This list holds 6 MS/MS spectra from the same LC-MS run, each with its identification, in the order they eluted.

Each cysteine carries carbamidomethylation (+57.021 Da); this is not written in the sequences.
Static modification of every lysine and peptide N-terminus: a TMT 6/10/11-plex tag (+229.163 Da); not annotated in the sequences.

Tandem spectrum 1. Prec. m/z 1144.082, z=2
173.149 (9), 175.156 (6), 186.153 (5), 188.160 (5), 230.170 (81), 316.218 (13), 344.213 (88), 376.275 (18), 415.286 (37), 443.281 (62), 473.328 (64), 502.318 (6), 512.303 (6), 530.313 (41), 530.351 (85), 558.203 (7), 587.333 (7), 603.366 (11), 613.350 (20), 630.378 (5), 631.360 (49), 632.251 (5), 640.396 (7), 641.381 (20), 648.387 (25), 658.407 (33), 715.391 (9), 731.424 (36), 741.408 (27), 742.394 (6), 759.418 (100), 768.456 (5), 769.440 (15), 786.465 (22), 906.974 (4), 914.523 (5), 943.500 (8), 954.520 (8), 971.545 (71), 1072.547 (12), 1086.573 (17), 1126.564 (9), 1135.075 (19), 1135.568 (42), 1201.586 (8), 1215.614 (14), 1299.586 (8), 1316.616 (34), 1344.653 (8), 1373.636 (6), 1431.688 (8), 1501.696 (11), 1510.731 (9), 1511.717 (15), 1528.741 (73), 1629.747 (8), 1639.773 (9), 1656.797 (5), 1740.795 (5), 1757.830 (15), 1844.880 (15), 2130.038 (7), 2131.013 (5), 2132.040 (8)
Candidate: NVSTQPSEEDGQQQGPK
Estimated probability: 99%
Not ruled out: -
Peak assignments:
ion	m/z
y1	376.275
y2	473.328
y3	530.351
y4	658.407
y5	786.465
y6	914.523
y7	971.545
y8	1086.573
y9	1215.614
y10	1344.653
y11	1431.688
y12	1528.741
y13	1656.797
y15	1844.880
b1	344.213
b2	443.281
b3	530.313
b4	631.360
b5	759.418
b7	943.500
b8	1072.547
b9	1201.586
b10	1316.616
b11	1373.636
b12	1501.696
b13	1629.747
y4-18	640.396
y4-17	641.381
y5-17	769.440
y7-17	954.520
y12-18	1510.731
y12-17	1511.717
y13-17	1639.773
b3-18	512.303
b4-18	613.350
b5-18	741.408
b5-17	742.394
b10-17	1299.586
b14-17	1740.795
a1	316.218
a2	415.286
a3	502.318
a4	603.366
a5	731.424
p-18^2+	1135.075
p-17^2+	1135.568
int. PSEED	558.203
cleaved tag	230.170

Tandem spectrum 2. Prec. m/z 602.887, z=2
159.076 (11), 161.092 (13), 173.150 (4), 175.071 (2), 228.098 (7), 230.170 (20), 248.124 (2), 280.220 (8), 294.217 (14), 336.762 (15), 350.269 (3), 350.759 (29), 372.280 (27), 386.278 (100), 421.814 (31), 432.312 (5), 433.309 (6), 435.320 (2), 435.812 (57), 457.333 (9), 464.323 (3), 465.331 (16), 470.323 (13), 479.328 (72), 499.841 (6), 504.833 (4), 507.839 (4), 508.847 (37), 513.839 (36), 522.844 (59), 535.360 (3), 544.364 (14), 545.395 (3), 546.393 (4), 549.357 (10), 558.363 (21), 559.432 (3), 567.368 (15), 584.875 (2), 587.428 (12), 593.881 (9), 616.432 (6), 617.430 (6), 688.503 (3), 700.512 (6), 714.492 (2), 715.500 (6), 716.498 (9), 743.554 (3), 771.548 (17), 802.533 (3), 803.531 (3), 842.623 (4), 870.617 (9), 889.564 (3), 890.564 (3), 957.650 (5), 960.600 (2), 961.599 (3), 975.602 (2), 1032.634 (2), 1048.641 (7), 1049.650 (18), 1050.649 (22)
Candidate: KLAVSSAA
Estimated probability: 99%
Not ruled out: -
Peak assignments:
ion	m/z
y2	161.092
y3	248.124
b1	587.428
b2	700.512
b3	771.548
b4	870.617
b4^2+	435.812
b5	957.650
b5^2+	479.328
b6^2+	522.844
b7^2+	558.363
b5-18^2+	470.323
b6-18^2+	513.839
b7-18^2+	549.357
a1	559.432
a3	743.554
a4	842.623
p-18^2+	593.881
int. SA	159.076
int. SS	175.071
cleaved tag	230.170

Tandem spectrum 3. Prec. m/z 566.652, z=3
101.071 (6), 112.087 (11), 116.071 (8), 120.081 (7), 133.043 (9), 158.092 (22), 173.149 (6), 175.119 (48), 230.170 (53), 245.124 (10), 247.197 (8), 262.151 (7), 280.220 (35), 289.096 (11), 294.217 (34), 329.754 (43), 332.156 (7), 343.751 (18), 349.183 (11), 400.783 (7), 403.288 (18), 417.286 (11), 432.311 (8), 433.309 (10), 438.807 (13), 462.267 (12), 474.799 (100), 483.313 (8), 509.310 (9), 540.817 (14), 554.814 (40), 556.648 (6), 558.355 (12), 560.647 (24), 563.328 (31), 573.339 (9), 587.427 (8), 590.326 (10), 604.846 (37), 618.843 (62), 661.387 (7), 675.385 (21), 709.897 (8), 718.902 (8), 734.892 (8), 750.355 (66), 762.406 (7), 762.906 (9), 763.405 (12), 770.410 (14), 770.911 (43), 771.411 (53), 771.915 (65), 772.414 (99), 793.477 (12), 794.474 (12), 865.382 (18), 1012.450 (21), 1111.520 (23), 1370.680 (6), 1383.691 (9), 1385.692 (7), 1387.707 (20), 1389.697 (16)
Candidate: KVFDCQLSSR
Estimated probability: 99%
Not ruled out: -
Peak assignments:
ion	m/z
y1	175.119
y2	262.151
y3	349.183
y4	462.267
y5	590.326
y6	750.355
y7	865.382
y8	1012.450
y9	1111.520
b1	587.427
b1^2+	294.217
b2^2+	343.751
b3^2+	417.286
b4^2+	474.799
b5^2+	554.814
b6^2+	618.843
b7^2+	675.385
b8^2+	718.902
y1-17	158.092
y2-17	245.124
y3-17	332.156
b8-18^2+	709.897
p-18^3+	560.647
int. CQ	289.096
immonium Q	101.071
immonium R-17	112.087
immonium F	120.081
immonium C(cam)	133.043
cleaved tag	230.170

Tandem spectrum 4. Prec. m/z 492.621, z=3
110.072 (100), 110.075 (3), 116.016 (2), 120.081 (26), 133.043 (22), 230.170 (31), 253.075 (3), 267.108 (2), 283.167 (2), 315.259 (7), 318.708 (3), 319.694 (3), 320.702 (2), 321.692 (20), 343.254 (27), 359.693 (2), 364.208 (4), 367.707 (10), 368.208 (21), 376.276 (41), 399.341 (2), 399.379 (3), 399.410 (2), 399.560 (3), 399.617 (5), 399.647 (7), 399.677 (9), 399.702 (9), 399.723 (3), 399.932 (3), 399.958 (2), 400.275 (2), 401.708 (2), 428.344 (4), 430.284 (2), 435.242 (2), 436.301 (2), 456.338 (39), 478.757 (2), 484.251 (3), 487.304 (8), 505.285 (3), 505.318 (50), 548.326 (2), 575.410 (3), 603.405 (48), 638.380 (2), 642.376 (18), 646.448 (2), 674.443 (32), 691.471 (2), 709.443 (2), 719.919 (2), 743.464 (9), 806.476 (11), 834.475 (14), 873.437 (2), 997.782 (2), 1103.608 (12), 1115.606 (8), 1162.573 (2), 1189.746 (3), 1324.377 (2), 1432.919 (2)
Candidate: LIFACHEK
Estimated probability: 99%
Not ruled out: -
Peak assignments:
ion	m/z
y1	376.276
y2	505.318
y3	642.376
y3^2+	321.692
y4^2+	401.708
y5	873.437
b1	343.254
b2	456.338
b3	603.405
b4	674.443
b5	834.475
y2-18	487.304
a1	315.259
a2	428.344
a3	575.410
a4	646.448
a5	806.476
int. HE	267.108
immonium H	110.072
immonium F	120.081
immonium C(cam)	133.043
cleaved tag	230.170

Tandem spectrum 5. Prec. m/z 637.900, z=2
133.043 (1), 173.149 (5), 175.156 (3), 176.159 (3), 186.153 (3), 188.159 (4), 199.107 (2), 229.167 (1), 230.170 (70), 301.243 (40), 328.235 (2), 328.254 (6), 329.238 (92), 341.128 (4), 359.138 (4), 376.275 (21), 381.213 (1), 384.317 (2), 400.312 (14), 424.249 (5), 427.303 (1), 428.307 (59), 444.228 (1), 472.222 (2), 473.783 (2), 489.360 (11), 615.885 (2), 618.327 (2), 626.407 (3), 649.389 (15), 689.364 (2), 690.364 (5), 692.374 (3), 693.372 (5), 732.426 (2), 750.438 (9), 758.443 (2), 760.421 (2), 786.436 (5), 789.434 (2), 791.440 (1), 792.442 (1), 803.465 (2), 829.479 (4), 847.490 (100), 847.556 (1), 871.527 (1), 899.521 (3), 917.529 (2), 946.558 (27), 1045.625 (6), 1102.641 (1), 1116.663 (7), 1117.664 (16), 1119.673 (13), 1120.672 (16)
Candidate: VVPTCLK
Estimated probability: 99%
Not ruled out: -
Peak assignments:
ion	m/z
y1	376.275
y2	489.360
y3	649.389
y4	750.438
y5	847.490
y5^2+	424.249
y6	946.558
y6^2+	473.783
b1	329.238
b2	428.307
b4	626.407
b5	786.436
b6	899.521
y4-18	732.426
y5-18	829.479
a1	301.243
a2	400.312
a5	758.443
a6	871.527
int. PT	199.107
int. PTC-18	341.128
int. PTC	359.138
int. PTCL	472.222
immonium C(cam)	133.043
cleaved tag	230.170

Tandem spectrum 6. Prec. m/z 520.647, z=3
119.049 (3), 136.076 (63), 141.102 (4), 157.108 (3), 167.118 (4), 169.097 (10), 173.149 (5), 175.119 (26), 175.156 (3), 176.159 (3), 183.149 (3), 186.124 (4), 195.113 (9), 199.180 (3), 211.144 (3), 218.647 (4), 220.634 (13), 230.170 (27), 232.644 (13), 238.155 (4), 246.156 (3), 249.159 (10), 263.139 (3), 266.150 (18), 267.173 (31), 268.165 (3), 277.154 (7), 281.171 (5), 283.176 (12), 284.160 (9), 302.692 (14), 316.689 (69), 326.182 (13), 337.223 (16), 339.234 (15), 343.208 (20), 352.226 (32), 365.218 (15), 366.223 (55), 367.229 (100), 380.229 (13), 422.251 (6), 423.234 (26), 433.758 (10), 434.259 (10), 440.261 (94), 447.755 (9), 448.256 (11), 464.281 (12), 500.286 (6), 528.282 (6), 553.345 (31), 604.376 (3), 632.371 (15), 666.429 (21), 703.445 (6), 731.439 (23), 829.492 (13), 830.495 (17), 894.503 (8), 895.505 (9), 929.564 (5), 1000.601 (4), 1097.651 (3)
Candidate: HPPAVYLLPPAR
Estimated probability: 99%
Not ruled out: -
Peak assignments:
ion	m/z
y1	175.119
y2	246.156
y3	343.208
y4	440.261
y4^2+	220.634
y5	553.345
y6	666.429
y7	829.492
b1	367.229
b2	464.281
b2^2+	232.644
b3^2+	281.171
b4	632.371
b4^2+	316.689
b5	731.439
b5^2+	366.223
b6	894.503
b6^2+	447.755
y1-18	157.108
y3-17	326.182
y4-18	422.251
y4-17	423.234
a1	339.234
a4	604.376
a5	703.445
int. PA-28	141.102
int. PP-28	167.118
int. PA	169.097
int. LP-28	183.149
int. PP	195.113
int. LP	211.144
int. YL-28	249.159
int. VY	263.139
int. PPA	266.150
int. PAV	268.165
int. YL	277.154
int. PPAV	365.218
int. PPAVY	528.282
immonium Y	136.076
cleaved tag	230.170

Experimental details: Taxon: Rattus norvegicus. Heated tissue or blood lysates processed with modified SP3, trypsin digestion, TMT10 labelling; shotgun LC-MS/MS on Q Exactive and Orbitrap Fusion Lumos. Peptides were generated by digestion with trypsin. Note that fragmentation was by HCD.